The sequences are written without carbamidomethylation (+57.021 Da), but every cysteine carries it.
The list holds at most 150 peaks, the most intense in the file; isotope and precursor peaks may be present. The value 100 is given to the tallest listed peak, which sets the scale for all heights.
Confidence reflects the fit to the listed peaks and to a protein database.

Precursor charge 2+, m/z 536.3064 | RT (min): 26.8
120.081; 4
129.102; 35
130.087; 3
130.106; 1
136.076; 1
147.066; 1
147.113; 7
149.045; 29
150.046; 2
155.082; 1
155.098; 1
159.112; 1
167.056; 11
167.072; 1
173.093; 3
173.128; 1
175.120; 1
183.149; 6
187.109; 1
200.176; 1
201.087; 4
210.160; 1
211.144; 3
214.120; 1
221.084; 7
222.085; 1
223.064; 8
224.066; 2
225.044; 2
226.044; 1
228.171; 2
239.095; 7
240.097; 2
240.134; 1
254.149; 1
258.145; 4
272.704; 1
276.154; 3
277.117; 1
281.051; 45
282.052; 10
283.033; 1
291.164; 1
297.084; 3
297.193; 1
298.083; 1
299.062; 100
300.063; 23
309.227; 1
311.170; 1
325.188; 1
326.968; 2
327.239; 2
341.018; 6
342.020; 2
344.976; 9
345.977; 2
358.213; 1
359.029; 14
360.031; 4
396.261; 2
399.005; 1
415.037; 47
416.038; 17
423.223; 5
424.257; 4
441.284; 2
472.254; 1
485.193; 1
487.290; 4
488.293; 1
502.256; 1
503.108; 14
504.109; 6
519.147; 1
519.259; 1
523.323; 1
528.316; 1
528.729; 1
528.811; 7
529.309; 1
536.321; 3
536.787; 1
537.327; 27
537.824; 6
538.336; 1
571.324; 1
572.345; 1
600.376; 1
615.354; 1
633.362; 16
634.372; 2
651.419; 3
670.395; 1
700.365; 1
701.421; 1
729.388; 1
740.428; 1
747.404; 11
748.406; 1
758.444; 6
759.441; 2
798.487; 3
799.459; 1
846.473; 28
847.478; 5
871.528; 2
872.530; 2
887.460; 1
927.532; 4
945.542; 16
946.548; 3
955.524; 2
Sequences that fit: {"AEIGTLPVGSK": 0.90}
Modified residues: none
Elemental formula: C47H82N12O16
Theoretical neutral mass: 1070.5972 Da
Intensity explained: 11%
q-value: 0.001
Measured neutral mass: 1070.598 Da
Order not fixed by the main ion series: A1-E2, P7-V8, G9-S10
Fragment annotation: 129.102 (y1-H2O), 147.113 (y1), 758.444 (y8), 201.087 (b2), 487.290 (y5), 173.093 (a2), 130.087 (y1-NH3), 871.528 (y9), 872.530 (y9 isotope), 759.441 (y8 isotope), 291.164 (y3), 701.421 (y7), 740.428 (y8-H2O), 600.376 (y6), 488.293 (y5 isotope), 130.106 (y1-H2O isotope)

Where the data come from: Digestion of the proteins employed trypsin. Fragmentation was carried out by HCD, with LTQ Orbitrap Elite as the instrument.